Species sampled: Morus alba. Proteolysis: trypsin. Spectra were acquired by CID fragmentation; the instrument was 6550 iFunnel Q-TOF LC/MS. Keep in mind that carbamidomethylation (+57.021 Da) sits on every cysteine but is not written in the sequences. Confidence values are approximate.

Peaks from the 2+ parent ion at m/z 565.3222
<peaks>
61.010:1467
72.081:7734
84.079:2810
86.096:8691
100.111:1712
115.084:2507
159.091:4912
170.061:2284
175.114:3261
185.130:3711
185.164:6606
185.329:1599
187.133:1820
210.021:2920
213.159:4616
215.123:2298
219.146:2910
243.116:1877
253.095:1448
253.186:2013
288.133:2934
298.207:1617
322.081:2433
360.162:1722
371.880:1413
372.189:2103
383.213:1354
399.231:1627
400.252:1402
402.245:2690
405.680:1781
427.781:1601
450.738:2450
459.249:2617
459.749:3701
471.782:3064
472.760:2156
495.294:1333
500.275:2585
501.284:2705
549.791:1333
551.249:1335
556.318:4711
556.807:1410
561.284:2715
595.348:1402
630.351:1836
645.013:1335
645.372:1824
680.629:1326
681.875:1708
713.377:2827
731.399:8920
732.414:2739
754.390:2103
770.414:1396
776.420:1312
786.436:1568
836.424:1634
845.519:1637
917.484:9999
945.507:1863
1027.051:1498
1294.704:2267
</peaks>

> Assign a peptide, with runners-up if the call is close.
IVWTLDQVR (prob. 0.90)

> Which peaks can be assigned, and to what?
402.245 [y3], 630.351 [y5], 731.399 [y6], 917.484 [y7], 459.249 [y7(2+)], 213.159 [b2], 399.231 [b3], 450.738 [y7-17(2+)], 500.275 [y8-17(2+)], 595.348 [b5-18], 185.164 [a2], 556.318 [parent-18(2+)], 556.807 [parent-17(2+)], 288.133 [WT internal], 72.081 [V immonium], 86.096 [L/I immonium], 159.091 [W immonium]

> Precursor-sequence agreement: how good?
Error in ppm: +0.6 (calculated m/z 565.3218).